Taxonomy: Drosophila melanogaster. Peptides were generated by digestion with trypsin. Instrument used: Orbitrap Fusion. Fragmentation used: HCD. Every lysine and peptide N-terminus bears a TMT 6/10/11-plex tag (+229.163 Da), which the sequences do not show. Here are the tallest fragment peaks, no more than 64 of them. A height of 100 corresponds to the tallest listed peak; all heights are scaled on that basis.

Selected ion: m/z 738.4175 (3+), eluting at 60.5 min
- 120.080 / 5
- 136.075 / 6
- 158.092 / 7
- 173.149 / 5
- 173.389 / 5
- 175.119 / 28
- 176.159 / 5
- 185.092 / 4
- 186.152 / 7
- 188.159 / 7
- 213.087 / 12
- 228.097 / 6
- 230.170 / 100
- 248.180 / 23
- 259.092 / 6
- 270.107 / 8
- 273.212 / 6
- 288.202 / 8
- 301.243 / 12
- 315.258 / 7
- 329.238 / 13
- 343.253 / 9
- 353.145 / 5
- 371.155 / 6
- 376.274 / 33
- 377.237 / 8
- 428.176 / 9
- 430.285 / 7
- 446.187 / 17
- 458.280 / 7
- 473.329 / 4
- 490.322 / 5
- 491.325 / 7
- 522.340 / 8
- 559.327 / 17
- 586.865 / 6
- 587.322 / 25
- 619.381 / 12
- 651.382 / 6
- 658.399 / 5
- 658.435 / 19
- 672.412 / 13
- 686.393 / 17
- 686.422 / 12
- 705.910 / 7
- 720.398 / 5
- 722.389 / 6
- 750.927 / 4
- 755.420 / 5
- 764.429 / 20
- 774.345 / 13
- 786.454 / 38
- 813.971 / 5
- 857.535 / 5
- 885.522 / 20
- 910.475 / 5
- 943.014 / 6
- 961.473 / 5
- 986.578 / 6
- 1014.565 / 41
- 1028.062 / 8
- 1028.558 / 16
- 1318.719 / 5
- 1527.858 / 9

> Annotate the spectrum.
175.119 y1 +R, 288.202 y2 +L, 686.422 y6, 522.340 y7^2 +K, 586.865 y8^2 +E, 651.382 y9^2 +E, 813.971 y12^2 +VPE, 943.014 y14^2 +EE, 329.238 b1 +V, 458.280 b2 +E, 587.322 b3 +E, 686.393 b4 +V, 1527.858 b9, 764.429 b9^2, 158.092 y1-NH3, 755.420 b9-H2O^2, 301.243 a1, 430.285 a2, 559.327 a3, 658.399 a4, 230.170 cleaved tag

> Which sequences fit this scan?
VEEVPEEEKPISTLR (confidence 0.99)

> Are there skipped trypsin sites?
None were missed.